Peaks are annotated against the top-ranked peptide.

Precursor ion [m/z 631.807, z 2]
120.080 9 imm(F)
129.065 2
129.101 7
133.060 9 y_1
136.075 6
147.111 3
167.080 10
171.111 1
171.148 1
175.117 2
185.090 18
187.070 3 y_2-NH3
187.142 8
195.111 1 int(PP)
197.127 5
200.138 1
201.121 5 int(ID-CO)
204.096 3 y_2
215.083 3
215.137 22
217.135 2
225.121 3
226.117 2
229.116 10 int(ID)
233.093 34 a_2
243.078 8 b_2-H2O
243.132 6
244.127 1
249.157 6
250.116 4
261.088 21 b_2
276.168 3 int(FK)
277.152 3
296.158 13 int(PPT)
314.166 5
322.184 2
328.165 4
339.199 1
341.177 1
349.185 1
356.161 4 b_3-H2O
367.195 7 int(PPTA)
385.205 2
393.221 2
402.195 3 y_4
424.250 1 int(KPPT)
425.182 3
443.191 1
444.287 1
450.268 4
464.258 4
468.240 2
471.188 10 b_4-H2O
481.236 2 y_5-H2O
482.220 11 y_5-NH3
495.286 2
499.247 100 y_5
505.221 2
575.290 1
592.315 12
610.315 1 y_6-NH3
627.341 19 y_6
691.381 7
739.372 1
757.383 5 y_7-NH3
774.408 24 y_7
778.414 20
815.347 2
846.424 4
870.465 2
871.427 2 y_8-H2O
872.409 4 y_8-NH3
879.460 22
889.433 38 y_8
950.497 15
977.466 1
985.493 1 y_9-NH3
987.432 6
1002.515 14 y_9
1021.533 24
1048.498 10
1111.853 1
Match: EMIDFKPPTAN [99%]
Monoisotopic mass: 1261.6013 Da
Cleavages seen: 8 of 10
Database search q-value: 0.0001
Residues whose order the peaks leave open: E1-M2, P8-T9

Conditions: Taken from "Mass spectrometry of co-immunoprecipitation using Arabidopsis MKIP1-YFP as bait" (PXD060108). Organism of origin: Arabidopsis thaliana. The sample: strain: Col-0; extract: anti-YFP co-immunoprecipitate. Protease: trypsin. MS/MS acquired on Q Exactive. Peaks come from MaxQuant's processed lists, in which most multiply charged fragments are given as 1+.